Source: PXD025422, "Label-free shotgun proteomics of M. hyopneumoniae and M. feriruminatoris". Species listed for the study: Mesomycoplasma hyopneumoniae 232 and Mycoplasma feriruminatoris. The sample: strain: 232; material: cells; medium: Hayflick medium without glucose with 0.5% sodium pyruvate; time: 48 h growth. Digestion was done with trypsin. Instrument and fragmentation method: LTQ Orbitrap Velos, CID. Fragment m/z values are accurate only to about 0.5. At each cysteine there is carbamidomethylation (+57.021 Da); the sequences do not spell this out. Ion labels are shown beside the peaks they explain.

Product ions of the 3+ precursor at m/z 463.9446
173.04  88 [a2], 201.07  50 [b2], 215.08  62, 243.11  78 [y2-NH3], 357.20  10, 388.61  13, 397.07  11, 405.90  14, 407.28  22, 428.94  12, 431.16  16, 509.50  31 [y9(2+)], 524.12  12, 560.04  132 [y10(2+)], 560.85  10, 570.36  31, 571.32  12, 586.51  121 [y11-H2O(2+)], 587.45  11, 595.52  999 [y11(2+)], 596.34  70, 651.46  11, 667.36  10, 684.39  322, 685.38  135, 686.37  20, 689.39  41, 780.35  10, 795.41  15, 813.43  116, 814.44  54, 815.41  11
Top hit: SLATSLILHGHIK [0.98]
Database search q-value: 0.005 | Observed mass: 1388.812 Da | Stretches of unproven order: S1-L2, S5-K13